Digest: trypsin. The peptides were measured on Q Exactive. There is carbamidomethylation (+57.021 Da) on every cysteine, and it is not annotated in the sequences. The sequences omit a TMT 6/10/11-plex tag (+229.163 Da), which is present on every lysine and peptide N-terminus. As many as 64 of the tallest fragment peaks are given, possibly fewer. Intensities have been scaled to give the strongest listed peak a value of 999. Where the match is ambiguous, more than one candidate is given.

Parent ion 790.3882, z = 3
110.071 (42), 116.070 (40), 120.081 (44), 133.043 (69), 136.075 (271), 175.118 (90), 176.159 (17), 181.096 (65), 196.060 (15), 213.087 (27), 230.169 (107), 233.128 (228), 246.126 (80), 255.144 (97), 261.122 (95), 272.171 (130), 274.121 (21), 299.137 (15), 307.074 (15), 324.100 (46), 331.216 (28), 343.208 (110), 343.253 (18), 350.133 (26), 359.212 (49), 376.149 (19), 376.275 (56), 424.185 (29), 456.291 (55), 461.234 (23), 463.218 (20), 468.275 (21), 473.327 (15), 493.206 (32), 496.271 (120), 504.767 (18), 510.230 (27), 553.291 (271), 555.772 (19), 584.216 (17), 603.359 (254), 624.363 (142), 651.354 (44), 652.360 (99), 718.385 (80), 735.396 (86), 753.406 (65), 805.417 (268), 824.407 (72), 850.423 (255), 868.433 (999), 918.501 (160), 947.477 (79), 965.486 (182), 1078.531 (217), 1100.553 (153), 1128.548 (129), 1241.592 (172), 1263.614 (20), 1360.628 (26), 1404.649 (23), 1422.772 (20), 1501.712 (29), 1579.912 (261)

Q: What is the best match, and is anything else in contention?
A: EHGVTDPYYCISDFIAPR - confident

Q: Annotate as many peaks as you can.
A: 110.071 -> imm(H), 120.081 -> imm(F), 133.043 -> imm(C(cam)), 136.075 -> imm(Y), 175.118 -> y1, 213.087 -> internal DP, 230.169 -> intact tag, 233.128 -> internal PY-CO, 246.126 -> internal CI-CO, 255.144 -> y2-NH3, 261.122 -> internal PY, 272.171 -> y2, 274.121 -> internal CI, 324.100 -> internal YC, 331.216 -> a1, 343.208 -> y3, 350.133 -> internal SDF, 359.212 -> b1, 376.149 -> internal DPY, 424.185 -> internal PYY, 456.291 -> y4, 463.218 -> internal ISDF, 468.275 -> a2, 496.271 -> b2, 553.291 -> b3, 555.772 -> b8-H2O^2+, 584.216 -> internal PYYC, 603.359 -> y5, 624.363 -> a4, 652.360 -> b4, 718.385 -> y6, 735.396 -> b5-H2O, 753.406 -> b5, 805.417 -> y7, 850.423 -> b6-H2O, 868.433 -> b6, 918.501 -> y8, 947.477 -> b7-H2O, 965.486 -> b7, 1078.531 -> y9, 1100.553 -> a8, 1128.548 -> b8, 1241.592 -> y10, 1404.649 -> y11, 1501.712 -> y12

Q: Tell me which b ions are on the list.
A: b1, b2, b3, b4, b5, b6, b7 and b8.

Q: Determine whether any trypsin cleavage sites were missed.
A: No, none.

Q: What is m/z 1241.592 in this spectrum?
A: The annotation at m/z 1241.592 is y10, which stands for the last 10 residues (YCISDFIAPR), charge 1+.